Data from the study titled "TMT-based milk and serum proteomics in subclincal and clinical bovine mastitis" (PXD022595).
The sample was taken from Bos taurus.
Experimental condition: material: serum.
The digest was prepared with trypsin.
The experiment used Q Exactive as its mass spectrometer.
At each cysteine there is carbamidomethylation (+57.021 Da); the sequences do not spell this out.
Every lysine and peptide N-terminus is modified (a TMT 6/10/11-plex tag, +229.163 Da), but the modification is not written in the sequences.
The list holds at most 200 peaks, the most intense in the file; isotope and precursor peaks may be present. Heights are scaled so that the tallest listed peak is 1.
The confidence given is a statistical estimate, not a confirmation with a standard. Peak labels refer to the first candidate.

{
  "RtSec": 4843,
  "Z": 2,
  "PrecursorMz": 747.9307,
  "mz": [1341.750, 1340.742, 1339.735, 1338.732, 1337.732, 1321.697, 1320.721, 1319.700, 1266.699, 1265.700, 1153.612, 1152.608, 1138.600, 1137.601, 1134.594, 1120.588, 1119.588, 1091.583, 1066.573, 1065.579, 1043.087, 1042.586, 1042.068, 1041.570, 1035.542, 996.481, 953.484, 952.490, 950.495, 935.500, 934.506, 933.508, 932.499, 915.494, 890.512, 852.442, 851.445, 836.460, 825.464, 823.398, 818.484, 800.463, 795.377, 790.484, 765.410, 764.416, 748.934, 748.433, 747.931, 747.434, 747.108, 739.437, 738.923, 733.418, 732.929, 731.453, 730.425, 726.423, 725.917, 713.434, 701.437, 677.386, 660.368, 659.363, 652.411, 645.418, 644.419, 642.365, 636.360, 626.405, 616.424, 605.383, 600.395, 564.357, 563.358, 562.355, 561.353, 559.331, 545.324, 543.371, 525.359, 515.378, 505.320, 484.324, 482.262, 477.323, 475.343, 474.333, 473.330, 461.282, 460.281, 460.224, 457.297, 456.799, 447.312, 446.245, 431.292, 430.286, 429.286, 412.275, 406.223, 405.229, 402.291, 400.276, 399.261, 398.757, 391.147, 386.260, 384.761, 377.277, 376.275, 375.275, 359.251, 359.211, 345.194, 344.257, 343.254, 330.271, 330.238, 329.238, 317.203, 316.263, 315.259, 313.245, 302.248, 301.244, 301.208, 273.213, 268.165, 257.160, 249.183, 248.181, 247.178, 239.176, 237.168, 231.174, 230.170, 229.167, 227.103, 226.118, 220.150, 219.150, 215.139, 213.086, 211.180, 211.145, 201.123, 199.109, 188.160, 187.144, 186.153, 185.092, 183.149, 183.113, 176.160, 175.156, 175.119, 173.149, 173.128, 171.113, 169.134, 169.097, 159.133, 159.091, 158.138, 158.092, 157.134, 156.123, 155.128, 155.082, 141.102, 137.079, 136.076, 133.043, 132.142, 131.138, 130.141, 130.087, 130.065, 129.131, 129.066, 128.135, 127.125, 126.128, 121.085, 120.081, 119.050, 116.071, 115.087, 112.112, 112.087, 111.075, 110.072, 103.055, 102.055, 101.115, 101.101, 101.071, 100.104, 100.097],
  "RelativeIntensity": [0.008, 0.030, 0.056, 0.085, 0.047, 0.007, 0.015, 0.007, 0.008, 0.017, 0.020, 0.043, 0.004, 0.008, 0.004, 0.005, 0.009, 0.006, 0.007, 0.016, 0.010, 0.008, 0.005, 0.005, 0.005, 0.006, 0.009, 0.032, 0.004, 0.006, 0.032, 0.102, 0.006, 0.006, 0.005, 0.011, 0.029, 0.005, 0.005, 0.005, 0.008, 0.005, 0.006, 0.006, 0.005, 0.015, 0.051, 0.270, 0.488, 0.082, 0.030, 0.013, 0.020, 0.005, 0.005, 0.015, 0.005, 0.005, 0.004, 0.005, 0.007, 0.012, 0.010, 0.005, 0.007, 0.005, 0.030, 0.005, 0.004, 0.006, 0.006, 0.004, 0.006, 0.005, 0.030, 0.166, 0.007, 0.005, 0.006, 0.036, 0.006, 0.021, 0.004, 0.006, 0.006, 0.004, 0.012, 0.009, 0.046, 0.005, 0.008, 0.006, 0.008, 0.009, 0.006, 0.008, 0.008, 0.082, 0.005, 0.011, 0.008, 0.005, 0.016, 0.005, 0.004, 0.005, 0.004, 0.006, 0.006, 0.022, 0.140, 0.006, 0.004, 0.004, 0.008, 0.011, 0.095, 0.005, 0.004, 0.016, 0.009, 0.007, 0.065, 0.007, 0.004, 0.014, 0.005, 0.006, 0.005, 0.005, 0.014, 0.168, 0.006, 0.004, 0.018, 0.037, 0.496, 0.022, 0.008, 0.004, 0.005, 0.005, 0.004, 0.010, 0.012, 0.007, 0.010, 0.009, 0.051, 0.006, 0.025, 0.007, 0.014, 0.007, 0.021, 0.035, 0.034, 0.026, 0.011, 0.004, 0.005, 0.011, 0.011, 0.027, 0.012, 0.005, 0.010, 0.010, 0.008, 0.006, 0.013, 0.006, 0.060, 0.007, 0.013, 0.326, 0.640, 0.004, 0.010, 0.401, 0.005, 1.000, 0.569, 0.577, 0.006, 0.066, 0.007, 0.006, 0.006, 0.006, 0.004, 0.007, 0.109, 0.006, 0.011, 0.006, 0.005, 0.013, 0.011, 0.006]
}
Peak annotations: reporter ion = 126.128, reporter ion = 127.125, reporter ion = 128.135, reporter ion = 129.131, reporter ion = 130.141, reporter ion = 131.138, reporter ion iso1 = 132.142, immonium W = 159.091, intact tag = 230.170, intact tag iso1 = 231.174, a_1 = 315.259, a_1 iso1 = 316.263, b_1 = 343.254, b_1 iso1 = 344.257, y_1-NH3 = 359.251, y_1 = 376.275, y_1 iso1 = 377.277, internal TSSD = 391.147, a_2 = 402.291, b_2-H2O = 412.275, b_2 = 430.286, b_2 iso1 = 431.292, a_3 = 515.378, b_3-H2O = 525.359, b_3 = 543.371, y_2-NH3 = 545.324, y_2 = 562.355, y_2 iso1 = 563.358, y_2 iso2 = 564.357, a_4 = 616.424, b_4-H2O = 626.405, b_4 = 644.419, b_4 iso1 = 645.418, y_3 = 677.386, b_5-H2O = 713.434, b_5 = 731.453, p-H2O^2 = 738.923, p^2 = 747.931, p^2 iso1 = 748.433, p^2 iso2 = 748.934, y_4 = 764.416, a_6 = 790.484, b_6-H2O = 800.463, b_6 = 818.484, y_5 = 851.445, y_5 iso1 = 852.442, b_7-H2O = 915.494, b_7 = 933.508, b_7 iso1 = 934.506, y_6 = 952.490, y_7 = 1065.579, b_8 = 1119.588, b_8 iso1 = 1120.588, y_8-H2O = 1134.594, y_8 = 1152.608, y_8 iso1 = 1153.612
Top candidate: LSLTSSDWK, almost certain
Molecular formula: C62[13C]8H113N13[15N]2O20
Mass error: -1.8 ppm
Bonds covered: 8 of 8
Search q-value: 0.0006
Termini: one end was not made by the enzyme
Stretches of unproven order: none